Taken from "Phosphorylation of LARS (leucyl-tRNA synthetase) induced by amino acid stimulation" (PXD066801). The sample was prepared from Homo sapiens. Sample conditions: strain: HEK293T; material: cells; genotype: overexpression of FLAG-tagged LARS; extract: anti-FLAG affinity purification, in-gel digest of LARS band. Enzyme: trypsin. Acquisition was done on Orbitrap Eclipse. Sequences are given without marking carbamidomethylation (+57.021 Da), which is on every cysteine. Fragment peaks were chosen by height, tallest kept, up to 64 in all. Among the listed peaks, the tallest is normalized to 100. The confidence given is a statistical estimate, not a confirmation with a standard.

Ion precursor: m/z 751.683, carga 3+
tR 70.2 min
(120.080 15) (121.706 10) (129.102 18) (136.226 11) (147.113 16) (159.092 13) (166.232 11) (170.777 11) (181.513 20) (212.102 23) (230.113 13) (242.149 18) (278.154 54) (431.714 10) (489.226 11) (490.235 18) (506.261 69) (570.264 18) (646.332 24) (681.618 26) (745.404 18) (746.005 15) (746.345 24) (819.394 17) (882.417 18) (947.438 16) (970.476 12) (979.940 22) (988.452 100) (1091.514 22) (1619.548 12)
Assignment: RPETMFGQTNCWVRPDMK
Match confidence: very high, 99%
Lower-ranked matches: none
Mods: only the fixed ones
Protein's organism: Homo sapiens
Cleavage: one end was not made by the enzyme
Residues the ladder does not order: R1-F6, G7-Q8, T9-N10, C11-W12, P15-D16
Interpreted peaks: 120.08 -> imm. F; 129.10 -> y1-H2O; 147.11 -> y1; 159.09 -> imm. W; 212.10 -> internal QT-H2O; 230.11 -> internal QT; 278.15 -> y2; 490.24 -> y4; 646.33 -> y5; 745.40 -> y6; 746.01 -> precursor-NH3(3+); 746.35 -> y12(2+); 882.42 -> b14(2+); 947.44 -> b8; 979.94 -> b16-NH3(2+); 988.45 -> b16(2+); 1091.51 -> y8